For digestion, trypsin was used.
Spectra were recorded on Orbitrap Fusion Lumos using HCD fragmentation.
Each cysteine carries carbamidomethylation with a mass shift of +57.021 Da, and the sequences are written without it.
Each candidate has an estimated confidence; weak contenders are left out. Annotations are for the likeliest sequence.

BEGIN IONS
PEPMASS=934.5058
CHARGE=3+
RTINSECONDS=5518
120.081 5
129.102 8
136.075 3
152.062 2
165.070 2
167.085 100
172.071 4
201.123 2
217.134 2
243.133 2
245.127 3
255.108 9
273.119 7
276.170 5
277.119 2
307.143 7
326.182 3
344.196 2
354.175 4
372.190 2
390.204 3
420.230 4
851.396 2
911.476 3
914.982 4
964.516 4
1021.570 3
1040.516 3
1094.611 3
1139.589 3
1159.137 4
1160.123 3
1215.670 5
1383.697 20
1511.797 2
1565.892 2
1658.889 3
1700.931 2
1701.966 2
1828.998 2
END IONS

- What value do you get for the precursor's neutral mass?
  First m/z − 1.00728, then × 3: 2800.496 Da.

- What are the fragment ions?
  120.081 is imm(F), 129.102 is y1-H2O, 136.075 is imm(Y), 172.071 is b2, 201.123 is int TV, 243.133 is int LE, 245.127 is a3, 255.108 is b3-H2O, 273.119 is b3, 276.170 is int FK, 277.119 is int EF, 307.143 is y2, 344.196 is a4, 354.175 is b4-H2O, 372.190 is b4, 390.204 is int LEF, 420.230 is y3, 911.476 is y7, 914.982 is y15++, 964.516 is y16++, 1040.516 is y8, 1094.611 is y18++, 1139.589 is y9, 1159.137 is y19++, 1215.670 is y20++, 1383.697 is y11, 1511.797 is y12, 1658.889 is y13, 1828.998 is y15

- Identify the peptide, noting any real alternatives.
  #1 GNTVLEFLVGLFKPFVESYQIICK, probability 99%

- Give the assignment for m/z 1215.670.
  You are looking at y20++ at m/z 1215.670, which corresponds to the last 20 residues (LEFLVGLFKPFVESYQIICK), charge 2+.

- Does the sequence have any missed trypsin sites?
  Zero.

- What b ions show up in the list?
  b2, b3 and b4.

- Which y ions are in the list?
  y2, y3, y7, y8, y9, y11, y12, y13, y15, y16, y18, y19 and y20.